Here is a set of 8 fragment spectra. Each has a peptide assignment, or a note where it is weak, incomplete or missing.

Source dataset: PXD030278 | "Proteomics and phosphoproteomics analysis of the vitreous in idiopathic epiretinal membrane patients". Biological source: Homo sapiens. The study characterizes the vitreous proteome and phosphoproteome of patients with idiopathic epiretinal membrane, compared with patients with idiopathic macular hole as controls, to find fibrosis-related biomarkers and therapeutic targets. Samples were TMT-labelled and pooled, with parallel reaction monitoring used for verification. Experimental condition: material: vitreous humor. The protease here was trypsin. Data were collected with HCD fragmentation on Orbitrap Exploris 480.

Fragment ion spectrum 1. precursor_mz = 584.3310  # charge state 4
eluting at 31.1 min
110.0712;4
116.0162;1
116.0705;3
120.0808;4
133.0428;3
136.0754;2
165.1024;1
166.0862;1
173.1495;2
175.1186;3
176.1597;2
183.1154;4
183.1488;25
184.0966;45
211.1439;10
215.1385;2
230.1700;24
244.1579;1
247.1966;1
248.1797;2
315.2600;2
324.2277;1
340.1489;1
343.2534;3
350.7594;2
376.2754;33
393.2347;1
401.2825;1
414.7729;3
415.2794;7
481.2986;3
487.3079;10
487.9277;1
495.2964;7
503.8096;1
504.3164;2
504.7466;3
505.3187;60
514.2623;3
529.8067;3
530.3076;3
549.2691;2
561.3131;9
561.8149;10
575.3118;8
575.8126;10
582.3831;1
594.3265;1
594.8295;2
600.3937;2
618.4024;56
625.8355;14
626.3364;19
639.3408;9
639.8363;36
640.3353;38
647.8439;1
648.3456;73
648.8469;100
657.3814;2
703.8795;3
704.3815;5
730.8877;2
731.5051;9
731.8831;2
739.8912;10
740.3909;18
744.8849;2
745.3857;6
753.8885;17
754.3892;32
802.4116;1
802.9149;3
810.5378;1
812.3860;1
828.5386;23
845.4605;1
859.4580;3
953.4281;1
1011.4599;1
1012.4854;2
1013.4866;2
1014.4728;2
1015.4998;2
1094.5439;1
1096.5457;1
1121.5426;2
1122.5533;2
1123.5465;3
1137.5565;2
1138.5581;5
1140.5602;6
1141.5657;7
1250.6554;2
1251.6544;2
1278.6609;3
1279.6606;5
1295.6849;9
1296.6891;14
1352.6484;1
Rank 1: (tmt)-LK(tmt)EC(cam)C(cam)EK(succ)PLLEK(tmt)
Match confidence: 90%
Precursor neutral mass: 2333.295 Da
Explained peaks: 133.04 [immonium C(cam)], 230.17 [whole tag], 244.16 [y2-H2O^2], 315.26 [a1], 324.23 [internal PLL], 343.25 [b1], 350.76 [b2^2], 376.28 [y1], 414.77 [y5^2], 415.28 [b3^2], 487.31 [y2-H2O], 495.30 [b4^2], 505.32 [y2], 575.31 [b5^2], 575.81 [b5^2 isotope], 600.39 [y3-H2O], 618.40 [y3], 639.84 [b6^2], 640.34 [b6^2 isotope], 744.88 [b7-H2O^2], 753.89 [b7^2], 802.41 [b8^2], 802.91 [b8^2 isotope], 828.54 [y5], 1250.66 [a6], 1251.65 [a6 isotope], 1278.66 [b6], 1279.66 [b6 isotope]

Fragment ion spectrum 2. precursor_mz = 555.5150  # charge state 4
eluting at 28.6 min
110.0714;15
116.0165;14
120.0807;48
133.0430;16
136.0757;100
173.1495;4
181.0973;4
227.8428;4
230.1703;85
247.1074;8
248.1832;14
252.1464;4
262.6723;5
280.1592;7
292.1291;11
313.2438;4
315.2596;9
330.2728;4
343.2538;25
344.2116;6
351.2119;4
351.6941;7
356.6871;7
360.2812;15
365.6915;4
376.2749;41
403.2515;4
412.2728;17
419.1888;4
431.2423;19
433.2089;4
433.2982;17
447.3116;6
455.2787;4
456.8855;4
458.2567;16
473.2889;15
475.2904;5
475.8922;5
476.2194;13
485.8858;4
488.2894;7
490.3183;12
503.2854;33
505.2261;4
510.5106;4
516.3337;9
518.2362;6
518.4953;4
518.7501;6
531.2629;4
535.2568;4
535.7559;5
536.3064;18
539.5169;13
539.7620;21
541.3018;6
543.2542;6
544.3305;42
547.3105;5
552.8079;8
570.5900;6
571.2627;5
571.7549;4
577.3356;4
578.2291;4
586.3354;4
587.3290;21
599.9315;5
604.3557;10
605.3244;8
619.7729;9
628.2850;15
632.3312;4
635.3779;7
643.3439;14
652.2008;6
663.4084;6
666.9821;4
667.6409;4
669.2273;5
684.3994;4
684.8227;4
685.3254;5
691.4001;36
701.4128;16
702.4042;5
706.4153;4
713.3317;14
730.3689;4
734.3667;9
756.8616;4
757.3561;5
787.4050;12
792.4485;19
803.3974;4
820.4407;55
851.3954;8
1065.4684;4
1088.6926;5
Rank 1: (tmt)-LC(cam)M(ox)GSGLNLC(cam)EPNNK(tmt), carrying a potassium ion in place of a proton (+37.956 Da) at an undetermined site
Match confidence: 90%
Precursor neutral mass: 2218.031 Da
Explained peaks: 133.04 [immonium C(cam)], 230.17 [whole tag], 315.26 [a1], 343.25 [b1], 351.21 [y4^2], 376.27 [y1], 473.29 [y2-NH3], 475.29 [a2], 490.32 [y2], 503.29 [b2], 539.52 [p-CH4SO^4], 571.26 [y7^2], 587.33 [y3-NH3], 604.36 [y3], 619.77 [y8-NH3^2], 628.29 [y8^2], 643.34 [b4-CH4SO], 684.40 [y4-NH3], 684.82 [y9^2], 685.33 [y9^2 isotope], 701.41 [y4], 713.33 [y10^2], 730.37 [b5-CH4SO], 756.86 [y11^2], 851.40 [b6]

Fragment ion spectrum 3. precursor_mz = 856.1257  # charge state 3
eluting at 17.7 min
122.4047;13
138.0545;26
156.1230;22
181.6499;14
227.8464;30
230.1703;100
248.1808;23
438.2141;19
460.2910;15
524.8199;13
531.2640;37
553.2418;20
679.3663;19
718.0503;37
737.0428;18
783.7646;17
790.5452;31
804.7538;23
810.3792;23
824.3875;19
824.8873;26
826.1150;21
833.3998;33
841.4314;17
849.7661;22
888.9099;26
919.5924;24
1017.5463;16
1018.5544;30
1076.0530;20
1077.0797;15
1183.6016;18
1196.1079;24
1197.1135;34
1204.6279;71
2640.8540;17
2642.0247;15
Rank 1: (tmt)-ADDK(tmt)ETC(cam)FAEEGK(tmt)K(tmt) with a sodium ion in place of a proton (+21.982 Da); the site is not settled
Match confidence: 40%
Precursor neutral mass: 2565.355 Da
Explained peaks: 230.17 [whole tag], 524.82 [y5^2], 531.26 [b3], 679.37 [y11^3], 790.55 [y3], 824.39 [b10^2], 824.89 [b10^2 isotope], 888.91 [b11^2], 919.59 [y4], 1018.55 [y11^2], 1076.05 [y12^2]

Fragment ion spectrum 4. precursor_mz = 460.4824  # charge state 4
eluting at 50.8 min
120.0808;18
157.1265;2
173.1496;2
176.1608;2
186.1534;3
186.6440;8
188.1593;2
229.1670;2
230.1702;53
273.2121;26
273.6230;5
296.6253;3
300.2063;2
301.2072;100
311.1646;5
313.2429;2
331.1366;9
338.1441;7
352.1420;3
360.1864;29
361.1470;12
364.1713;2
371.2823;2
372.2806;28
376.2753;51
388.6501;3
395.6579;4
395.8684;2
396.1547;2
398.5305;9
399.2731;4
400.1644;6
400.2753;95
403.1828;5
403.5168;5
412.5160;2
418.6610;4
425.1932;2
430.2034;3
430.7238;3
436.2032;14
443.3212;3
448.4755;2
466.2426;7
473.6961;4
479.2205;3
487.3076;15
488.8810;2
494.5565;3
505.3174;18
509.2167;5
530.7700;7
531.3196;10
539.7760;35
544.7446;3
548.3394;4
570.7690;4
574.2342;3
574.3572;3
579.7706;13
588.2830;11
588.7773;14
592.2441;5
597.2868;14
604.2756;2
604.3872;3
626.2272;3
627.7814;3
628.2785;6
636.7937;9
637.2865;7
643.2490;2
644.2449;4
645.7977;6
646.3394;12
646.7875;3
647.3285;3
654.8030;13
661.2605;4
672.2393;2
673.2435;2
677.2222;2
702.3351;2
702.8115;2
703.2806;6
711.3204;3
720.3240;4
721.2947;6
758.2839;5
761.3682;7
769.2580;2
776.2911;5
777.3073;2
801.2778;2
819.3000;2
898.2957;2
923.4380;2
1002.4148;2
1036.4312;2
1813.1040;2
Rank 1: none found
Precursor neutral mass: 1837.900 Da

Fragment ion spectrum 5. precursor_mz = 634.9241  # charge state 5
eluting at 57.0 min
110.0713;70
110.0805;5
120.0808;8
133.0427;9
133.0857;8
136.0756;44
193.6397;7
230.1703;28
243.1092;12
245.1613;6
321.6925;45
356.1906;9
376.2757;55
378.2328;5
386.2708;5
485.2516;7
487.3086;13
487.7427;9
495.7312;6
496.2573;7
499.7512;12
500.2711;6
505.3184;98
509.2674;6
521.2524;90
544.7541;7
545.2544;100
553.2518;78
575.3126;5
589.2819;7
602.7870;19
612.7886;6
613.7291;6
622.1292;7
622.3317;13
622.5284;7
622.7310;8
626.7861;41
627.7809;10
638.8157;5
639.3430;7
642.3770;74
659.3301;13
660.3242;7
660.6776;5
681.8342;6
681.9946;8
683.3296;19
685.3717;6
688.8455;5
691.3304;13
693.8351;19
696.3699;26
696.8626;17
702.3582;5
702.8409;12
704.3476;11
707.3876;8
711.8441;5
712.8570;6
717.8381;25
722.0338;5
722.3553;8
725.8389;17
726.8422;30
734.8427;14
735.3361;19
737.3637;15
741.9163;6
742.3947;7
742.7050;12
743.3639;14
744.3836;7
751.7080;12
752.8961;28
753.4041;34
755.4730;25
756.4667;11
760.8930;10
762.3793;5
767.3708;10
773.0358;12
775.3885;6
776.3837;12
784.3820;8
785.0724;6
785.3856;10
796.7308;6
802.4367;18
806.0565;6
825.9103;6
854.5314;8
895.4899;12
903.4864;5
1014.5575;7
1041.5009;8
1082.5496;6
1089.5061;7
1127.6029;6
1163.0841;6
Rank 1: unknown
Precursor neutral mass: 3169.584 Da

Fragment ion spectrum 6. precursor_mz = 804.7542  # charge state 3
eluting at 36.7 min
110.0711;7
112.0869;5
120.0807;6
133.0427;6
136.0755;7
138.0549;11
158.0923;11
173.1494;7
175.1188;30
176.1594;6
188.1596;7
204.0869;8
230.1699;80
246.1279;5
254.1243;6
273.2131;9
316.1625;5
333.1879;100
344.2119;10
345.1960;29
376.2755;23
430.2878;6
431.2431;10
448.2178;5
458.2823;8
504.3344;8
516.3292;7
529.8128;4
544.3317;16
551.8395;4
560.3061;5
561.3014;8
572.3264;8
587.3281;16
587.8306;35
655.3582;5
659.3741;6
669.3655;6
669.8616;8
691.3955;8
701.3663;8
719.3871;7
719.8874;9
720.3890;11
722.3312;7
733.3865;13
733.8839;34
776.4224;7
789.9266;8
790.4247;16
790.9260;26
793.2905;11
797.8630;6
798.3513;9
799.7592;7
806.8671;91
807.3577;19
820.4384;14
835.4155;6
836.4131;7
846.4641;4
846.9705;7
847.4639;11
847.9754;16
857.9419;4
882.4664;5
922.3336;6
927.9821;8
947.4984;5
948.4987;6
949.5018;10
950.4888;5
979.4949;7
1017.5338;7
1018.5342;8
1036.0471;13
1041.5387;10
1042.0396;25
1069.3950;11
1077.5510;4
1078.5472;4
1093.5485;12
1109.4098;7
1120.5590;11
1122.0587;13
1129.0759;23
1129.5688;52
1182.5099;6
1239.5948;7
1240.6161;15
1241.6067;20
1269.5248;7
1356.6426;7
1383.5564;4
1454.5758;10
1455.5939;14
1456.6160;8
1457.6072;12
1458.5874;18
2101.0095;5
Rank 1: (tmt)-N(deam)LNEK(tmt)DYELLC(cam)LDGTR
Match confidence: 95%
Precursor neutral mass: 2411.241 Da
Explained peaks: 112.09 [immonium R-NH3], 133.04 [immonium C(cam)], 136.08 [immonium Y], 158.09 [y1-NH3], 175.12 [y1], 230.17 [whole tag], 316.16 [y3-NH3], 333.19 [y3], 345.20 [b1], 430.29 [a2], 448.22 [y4], 458.28 [b2], 529.81 [b5^2], 544.33 [a3], 561.30 [y5], 572.33 [b3], 587.33 [b6^2], 701.37 [b4], 733.39 [b8^2], 789.93 [b9^2], 846.46 [b10^2], 846.97 [b10^2 isotope], 947.50 [y8], 1239.59 [y10]

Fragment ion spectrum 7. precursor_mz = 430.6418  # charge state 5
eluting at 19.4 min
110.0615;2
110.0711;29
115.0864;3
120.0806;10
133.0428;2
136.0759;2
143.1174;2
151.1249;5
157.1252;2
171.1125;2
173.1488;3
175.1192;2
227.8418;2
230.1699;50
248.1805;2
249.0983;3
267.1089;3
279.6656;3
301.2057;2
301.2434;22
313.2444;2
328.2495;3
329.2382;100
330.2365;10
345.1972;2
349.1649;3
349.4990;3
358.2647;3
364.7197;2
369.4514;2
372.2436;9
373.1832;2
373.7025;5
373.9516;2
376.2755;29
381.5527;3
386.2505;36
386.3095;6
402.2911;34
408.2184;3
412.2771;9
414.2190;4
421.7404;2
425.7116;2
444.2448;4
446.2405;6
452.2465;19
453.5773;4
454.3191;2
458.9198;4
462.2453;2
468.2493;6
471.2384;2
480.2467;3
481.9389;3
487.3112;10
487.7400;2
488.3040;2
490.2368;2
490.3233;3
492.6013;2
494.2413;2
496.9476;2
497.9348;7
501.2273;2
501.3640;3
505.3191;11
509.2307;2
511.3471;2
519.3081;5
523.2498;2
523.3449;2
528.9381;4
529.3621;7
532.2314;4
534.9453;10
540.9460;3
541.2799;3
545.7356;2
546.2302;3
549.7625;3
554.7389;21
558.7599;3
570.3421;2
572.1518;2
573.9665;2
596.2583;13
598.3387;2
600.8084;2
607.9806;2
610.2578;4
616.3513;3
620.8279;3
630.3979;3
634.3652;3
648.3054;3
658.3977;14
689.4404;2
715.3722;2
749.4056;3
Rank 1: (tmt)-VTVEHPDK(tmt)LEEK(tmt), carrying a calcium ion in place of two protons (+37.947 Da) at an undetermined site
Match confidence: 90%
Precursor neutral mass: 2148.173 Da
Explained peaks: 110.07 [immonium H], 230.17 [whole tag], 249.10 [internal EH-H2O], 267.11 [internal EH], 301.24 [a1], 329.24 [b1], 358.26 [y1-H2O], 376.28 [y1], 402.29 [a2], 412.28 [b2-H2O], 452.25 [y7^3], 468.25 [b8^3], 487.31 [y2-H2O], 497.93 [y8^3], 501.36 [a3], 505.32 [y2], 511.35 [b3-H2O], 523.25 [b7^2], 529.36 [b3], 540.95 [y9^3], 541.28 [y9^3 isotope], 573.97 [y10^3], 616.35 [y3-H2O], 620.83 [y6-NH3^2], 630.40 [a4], 634.37 [y3], 658.40 [b4], 749.41 [b9-H2O^2]

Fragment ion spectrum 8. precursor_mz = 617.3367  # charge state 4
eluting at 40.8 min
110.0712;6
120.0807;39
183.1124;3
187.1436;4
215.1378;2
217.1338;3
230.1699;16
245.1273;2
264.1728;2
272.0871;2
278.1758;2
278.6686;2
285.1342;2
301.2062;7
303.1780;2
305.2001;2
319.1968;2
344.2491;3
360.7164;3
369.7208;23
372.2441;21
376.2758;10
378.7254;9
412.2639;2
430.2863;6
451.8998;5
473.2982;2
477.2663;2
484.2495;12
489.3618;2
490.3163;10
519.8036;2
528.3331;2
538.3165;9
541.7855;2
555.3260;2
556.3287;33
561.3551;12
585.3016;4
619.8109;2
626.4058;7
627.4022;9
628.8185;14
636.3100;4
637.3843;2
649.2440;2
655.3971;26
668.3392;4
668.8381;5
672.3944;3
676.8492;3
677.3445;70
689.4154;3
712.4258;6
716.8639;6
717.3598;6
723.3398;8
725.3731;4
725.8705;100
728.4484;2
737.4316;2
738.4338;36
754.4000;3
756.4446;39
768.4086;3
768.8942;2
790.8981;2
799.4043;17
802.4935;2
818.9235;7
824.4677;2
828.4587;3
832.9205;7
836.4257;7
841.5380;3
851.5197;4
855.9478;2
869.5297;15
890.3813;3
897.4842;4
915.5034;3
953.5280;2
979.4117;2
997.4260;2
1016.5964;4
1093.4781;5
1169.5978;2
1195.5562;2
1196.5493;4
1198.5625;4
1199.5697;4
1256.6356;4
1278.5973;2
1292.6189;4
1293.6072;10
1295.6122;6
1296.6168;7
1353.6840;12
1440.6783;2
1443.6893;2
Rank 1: (tmt)-AAPSVTLFPPSSEELQANK(tmt) with a sodium ion in place of a proton (+21.982 Da) (unlocalised)
Match confidence: 90%
Precursor neutral mass: 2465.318 Da
Explained peaks: 120.08 [immonium F], 187.14 [internal TL-CO], 215.14 [internal TL], 217.13 [internal FP-CO], 230.17 [whole tag], 245.13 [internal FP], 301.21 [b1], 344.25 [a2], 372.24 [b2], 376.28 [y1], 477.27 [y6^2], 490.32 [y2], 528.33 [a4], 538.32 [b4-H2O], 541.79 [y7^2], 556.33 [b4], 561.36 [y3], 585.30 [y8^2], 619.81 [y9-H2O^2], 627.40 [a5], 628.82 [y9^2], 637.38 [b5-H2O], 649.24 [internal PPSSEE(na)], 655.40 [b5], 668.34 [y10-H2O^2], 668.84 [y10-H2O^2 isotope], 677.34 [y10^2], 689.42 [y4], 716.86 [y11-H2O^2], 717.36 [y11-NH3^2], 725.87 [y11^2], 728.45 [a6], 738.43 [b6-H2O], 756.44 [b6], 790.90 [y12-NH3^2], 799.40 [y12^2], 802.49 [y5], 841.54 [a7], 851.52 [b7-H2O], 855.95 [y13^2], 869.53 [b7], 953.53 [y6], 1016.60 [b8], 1169.60 [y8], 1256.64 [y9], 1353.68 [y10]